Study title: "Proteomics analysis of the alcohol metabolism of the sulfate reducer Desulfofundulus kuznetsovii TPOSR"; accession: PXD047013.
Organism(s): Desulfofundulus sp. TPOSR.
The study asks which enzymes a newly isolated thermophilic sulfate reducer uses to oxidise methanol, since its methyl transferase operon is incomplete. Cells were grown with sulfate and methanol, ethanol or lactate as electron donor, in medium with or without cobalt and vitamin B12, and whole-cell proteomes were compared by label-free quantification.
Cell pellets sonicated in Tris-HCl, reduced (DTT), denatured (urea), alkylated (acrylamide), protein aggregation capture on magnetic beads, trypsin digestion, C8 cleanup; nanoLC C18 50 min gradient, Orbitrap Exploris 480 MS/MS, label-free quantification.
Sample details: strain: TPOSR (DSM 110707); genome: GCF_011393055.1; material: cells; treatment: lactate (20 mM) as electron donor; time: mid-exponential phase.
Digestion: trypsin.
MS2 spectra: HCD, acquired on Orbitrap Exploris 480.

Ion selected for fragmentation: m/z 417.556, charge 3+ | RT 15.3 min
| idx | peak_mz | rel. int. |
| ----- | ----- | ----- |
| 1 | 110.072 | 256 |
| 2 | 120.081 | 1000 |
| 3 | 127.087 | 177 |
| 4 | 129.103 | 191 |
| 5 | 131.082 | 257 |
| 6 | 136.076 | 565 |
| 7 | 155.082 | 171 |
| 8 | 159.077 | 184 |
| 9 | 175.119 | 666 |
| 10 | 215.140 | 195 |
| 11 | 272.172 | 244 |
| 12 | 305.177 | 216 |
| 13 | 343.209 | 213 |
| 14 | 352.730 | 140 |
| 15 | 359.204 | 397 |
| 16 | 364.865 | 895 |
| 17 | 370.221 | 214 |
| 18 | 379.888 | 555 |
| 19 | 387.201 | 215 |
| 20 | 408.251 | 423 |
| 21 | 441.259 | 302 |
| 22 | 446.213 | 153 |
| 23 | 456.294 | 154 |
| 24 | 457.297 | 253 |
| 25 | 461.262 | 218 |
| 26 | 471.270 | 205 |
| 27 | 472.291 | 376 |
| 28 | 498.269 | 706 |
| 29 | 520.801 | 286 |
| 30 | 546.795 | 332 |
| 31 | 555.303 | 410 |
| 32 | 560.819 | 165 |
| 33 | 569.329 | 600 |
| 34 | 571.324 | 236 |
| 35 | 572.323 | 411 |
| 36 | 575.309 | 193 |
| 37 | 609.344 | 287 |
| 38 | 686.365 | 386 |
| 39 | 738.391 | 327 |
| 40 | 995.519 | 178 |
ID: TGPGSIEHLSPR (99%)
Modified residues: none | Molecular formula: C53H87N17O18 | Monoisotopic mass: 1249.6415 Da | Intensity explained: 40% | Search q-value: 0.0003 | Protein match: Cobalt-precorrin 3 C17-methyltransferase (SAMN02745219_00950, A0A1M6DKQ3) | Position in protein: 4-15 | Observed mass: 1249.646 Da
Peak identities: 175.119 -> y_1 | 272.172 -> y_2 | 359.204 -> y_3 | 472.291 -> y_4 | 609.344 -> y_5 | 305.177 -> y_5^2 | 738.391 -> y_6 | 498.269 -> y_9^2 | 546.795 -> y_10^2 | 364.865 -> y_10^3 | 575.309 -> y_11^2 | 159.077 -> b_2 | 131.082 -> a_2 | 110.072 -> immonium H